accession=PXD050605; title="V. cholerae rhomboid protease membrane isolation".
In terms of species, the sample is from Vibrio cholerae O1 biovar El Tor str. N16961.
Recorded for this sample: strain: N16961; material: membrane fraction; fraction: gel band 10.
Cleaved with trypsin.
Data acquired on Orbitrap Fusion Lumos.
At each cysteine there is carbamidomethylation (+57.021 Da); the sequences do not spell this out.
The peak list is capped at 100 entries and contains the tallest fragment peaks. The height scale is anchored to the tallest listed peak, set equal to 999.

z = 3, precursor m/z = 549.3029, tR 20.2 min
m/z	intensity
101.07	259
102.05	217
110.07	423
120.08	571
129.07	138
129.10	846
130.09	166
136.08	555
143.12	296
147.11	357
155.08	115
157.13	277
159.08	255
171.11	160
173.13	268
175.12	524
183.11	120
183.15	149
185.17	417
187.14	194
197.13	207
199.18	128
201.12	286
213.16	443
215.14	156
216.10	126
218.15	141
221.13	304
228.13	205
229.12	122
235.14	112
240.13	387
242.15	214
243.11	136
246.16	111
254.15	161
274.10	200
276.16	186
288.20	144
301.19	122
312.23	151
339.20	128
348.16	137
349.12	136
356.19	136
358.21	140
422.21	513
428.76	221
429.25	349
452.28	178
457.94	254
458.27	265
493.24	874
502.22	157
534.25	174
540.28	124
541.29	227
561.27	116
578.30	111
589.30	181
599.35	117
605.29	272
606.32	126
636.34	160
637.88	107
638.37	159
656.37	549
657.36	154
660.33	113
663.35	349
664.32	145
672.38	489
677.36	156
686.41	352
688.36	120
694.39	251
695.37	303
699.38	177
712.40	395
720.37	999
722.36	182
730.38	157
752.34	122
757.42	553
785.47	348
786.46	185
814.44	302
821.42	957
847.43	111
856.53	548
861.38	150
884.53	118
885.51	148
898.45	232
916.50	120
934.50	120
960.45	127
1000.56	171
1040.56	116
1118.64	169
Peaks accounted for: y1 at 147.11; y2 at 218.15; y4 at 422.21; y5 at 493.24; y6 at 606.32; y7 at 663.35; y8 at 720.37; y9 at 821.42; y10 at 934.50; b6 at 712.40; b10 at 1040.56; y1-H2O at 129.10; y1-NH3 at 130.09; y2-NH3 at 201.12; y3-CH4SO at 301.19; y3-NH3 at 348.16; y4-CH4SO at 358.21; y5-CH4SO at 429.25; y6-NH3 at 589.30; y7-CH4SO at 599.35; y8-CH4SO at 656.37; y9-CH4SO at 757.42; y10-H2O at 916.50; y13-H2O++ at 636.34; b2-H2O at 240.13; b3-H2O at 339.20; b4-H2O at 452.28; b6-H2O at 694.39; b6-NH3 at 695.37; a1 at 102.05; int TGG at 216.10; int GGL at 228.13; int GLA at 242.15; int INQ at 356.19; imm. Q at 101.07
What it could be:
* EKVINQLTGGLAGM[+15.9949]AK | 99%
Modified residues: oxidation on M14; Chemical formula: C70H124N20O23S; Mass error: -0.0 ppm; Share of listed intensity explained: 44%; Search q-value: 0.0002; Protein match: Dihydrolipoyl dehydrogenase (lpd, Q9KPF6); Neutral mass: 1644.887 Da; Order taken from the database: E1-Q6, G13-M14